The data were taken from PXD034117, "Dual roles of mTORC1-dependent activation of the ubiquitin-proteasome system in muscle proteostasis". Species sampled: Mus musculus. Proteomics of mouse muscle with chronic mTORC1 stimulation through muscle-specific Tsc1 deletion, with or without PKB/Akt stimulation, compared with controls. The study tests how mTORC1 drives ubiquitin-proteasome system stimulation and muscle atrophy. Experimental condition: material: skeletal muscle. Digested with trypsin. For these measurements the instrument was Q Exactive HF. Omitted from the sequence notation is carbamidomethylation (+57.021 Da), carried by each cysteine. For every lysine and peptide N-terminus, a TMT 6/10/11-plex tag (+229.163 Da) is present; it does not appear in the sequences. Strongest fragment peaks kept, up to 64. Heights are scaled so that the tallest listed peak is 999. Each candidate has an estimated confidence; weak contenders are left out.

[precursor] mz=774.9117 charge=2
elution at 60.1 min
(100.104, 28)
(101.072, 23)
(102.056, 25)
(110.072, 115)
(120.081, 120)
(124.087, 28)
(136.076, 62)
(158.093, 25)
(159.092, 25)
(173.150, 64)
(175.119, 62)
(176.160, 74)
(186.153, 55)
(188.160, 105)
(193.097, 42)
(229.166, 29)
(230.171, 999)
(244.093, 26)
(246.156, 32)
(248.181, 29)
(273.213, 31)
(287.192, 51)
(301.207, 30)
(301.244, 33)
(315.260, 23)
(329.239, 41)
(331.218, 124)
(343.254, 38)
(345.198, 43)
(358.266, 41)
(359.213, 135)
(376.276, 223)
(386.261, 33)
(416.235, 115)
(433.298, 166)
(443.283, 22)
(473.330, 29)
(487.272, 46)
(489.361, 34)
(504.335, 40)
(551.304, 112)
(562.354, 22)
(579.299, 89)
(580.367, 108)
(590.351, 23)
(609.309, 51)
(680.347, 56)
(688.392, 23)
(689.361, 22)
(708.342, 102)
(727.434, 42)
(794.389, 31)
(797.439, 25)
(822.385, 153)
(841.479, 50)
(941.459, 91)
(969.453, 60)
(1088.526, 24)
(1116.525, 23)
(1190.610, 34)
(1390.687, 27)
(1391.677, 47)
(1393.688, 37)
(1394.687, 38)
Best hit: EGYENFFGK (99%)
Modified residues: only the fixed ones
Chemical formula: C67[13C]8H107N13[15N]2O20
Intensity explained: 66%
Bond coverage: 8 of 8
Neutral mass: 1547.809 Da
Ion assignments:
(100.104, 28) "unknown"
(101.072, 23) "unknown"
(102.056, 25) "imm(E)"
(110.072, 115) "unknown"
(120.081, 120) "imm(F)"
(124.087, 28) "unknown"
(136.076, 62) "imm(Y)"
(158.093, 25) "unknown"
(159.092, 25) "unknown"
(173.150, 64) "unknown"
(175.119, 62) "unknown"
(176.160, 74) "unknown"
(186.153, 55) "unknown"
(188.160, 105) "unknown"
(193.097, 42) "unknown"
(229.166, 29) "unknown"
(230.171, 999) "cleaved tag"
(244.093, 26) "unknown"
(246.156, 32) "unknown"
(248.181, 29) "unknown"
(273.213, 31) "unknown"
(287.192, 51) "unknown"
(301.207, 30) "unknown"
(301.244, 33) "unknown"
(315.260, 23) "unknown"
(329.239, 41) "unknown"
(331.218, 124) "a1"
(343.254, 38) "unknown"
(345.198, 43) "unknown"
(358.266, 41) "y1-H2O"
(359.213, 135) "b1"
(376.276, 223) "y1"
(386.261, 33) "unknown"
(416.235, 115) "b2"
(433.298, 166) "y2"
(443.283, 22) "unknown"
(473.330, 29) "unknown"
(487.272, 46) "unknown"
(489.361, 34) "unknown"
(504.335, 40) "unknown"
(551.304, 112) "a3"
(562.354, 22) "y3-H2O"
(579.299, 89) "b3"
(580.367, 108) "y3"
(590.351, 23) "unknown"
(609.309, 51) "unknown"
(680.347, 56) "a4"
(688.392, 23) "unknown"
(689.361, 22) "unknown"
(708.342, 102) "b4"
(727.434, 42) "y4"
(794.389, 31) "a5"
(797.439, 25) "unknown"
(822.385, 153) "b5"
(841.479, 50) "y5"
(941.459, 91) "a6"
(969.453, 60) "b6"
(1088.526, 24) "a7"
(1116.525, 23) "b7"
(1190.610, 34) "y8"
(1390.687, 27) "unknown"
(1391.677, 47) "unknown"
(1393.688, 37) "unknown"
(1394.687, 38) "unknown"